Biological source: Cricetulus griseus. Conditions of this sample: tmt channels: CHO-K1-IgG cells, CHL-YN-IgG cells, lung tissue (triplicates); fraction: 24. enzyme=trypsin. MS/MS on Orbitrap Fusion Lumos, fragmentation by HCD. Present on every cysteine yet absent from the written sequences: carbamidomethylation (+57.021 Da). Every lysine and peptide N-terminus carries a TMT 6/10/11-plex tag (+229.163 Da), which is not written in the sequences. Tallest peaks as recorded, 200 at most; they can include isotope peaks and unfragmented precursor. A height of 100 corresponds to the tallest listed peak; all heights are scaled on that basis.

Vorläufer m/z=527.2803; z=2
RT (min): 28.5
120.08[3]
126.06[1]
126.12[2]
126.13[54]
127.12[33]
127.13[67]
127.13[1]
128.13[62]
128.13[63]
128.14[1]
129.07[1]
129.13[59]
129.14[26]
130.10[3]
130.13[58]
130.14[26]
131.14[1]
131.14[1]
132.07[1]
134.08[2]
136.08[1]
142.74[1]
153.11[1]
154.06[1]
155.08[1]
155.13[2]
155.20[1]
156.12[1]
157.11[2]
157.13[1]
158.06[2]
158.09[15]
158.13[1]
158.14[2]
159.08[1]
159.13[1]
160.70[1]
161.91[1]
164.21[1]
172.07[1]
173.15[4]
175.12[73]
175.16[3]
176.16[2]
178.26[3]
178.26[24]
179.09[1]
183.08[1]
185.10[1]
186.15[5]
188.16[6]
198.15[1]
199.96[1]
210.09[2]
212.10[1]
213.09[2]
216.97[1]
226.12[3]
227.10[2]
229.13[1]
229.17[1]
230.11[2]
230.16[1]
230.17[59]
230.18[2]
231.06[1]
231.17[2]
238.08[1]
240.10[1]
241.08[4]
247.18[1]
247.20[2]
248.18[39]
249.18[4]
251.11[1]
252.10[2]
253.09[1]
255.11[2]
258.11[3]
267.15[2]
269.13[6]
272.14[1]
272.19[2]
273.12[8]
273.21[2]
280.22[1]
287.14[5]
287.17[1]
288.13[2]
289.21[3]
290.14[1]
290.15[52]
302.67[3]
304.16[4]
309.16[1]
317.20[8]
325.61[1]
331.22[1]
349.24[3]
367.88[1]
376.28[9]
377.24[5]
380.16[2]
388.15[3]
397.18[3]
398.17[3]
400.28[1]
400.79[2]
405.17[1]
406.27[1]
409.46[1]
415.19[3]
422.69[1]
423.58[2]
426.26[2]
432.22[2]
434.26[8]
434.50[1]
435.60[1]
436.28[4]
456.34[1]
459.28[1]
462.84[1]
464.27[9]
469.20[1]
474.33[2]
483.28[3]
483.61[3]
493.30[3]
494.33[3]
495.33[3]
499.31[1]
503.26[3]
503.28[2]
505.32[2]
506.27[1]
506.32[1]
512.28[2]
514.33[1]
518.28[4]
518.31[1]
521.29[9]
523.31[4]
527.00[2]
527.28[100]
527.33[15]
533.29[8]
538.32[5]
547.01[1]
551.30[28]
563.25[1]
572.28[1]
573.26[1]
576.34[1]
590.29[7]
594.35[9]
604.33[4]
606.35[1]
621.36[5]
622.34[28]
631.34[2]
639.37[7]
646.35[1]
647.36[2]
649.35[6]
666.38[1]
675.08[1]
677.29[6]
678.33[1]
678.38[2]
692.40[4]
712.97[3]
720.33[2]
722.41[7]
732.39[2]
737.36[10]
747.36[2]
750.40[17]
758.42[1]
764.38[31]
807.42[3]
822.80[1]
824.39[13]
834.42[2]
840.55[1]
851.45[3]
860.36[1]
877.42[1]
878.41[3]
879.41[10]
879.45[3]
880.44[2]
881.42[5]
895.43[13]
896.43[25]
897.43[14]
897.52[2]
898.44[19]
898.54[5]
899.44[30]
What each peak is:
mz,ion
527.28,parent²⁺
175.12,y1
127.13,tag reporter
128.13,tag reporter
128.13,tag reporter
129.13,tag reporter
230.17,whole tag
130.13,tag reporter
126.13,tag reporter
127.12,tag reporter
551.30,b3
622.34,b4
130.14,tag reporter
129.14,tag reporter
750.40,b5
158.09,y1-NH3
737.36,y6
464.27,b2
594.35,a4
317.20,b1
533.29,b3-H2O
590.29,y5
722.41,a5
287.14,y2-NH3
436.28,a2
604.33,b4-H2O
523.31,a3
518.28,parent-H2O²⁺
304.16,y2
289.21,a1
120.08,immonium F
415.19,y3-NH3
503.26,y4
231.17,whole tag iso1
126.12,tag reporter
432.22,y3
720.33,y6-NH3
732.39,b5-H2O
157.11,y1-H2O
572.28,y5-H2O
131.14,tag reporter
573.26,y5-NH3
128.14,tag reporter
131.14,tag reporter
127.13,tag reporter
Candidate: SFSAQER [99%]
Molecular formula: C42[13C]4H73N12[15N]O15
Calculated mass: 1052.5454 Da
Precursor mass error: +0.6 ppm
Bonds covered: 6 of 6
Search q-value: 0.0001
Taxon: Cricetulus griseus
Observed mass: 1052.546 Da
Stretches of unproven order: none
Probably co-isolated: FGSQDDR [z=2] - y2 290.15, y3 405.17, b2 434.26, b3 521.29, b4 649.35, y6 677.29, b5 764.38, b6 879.41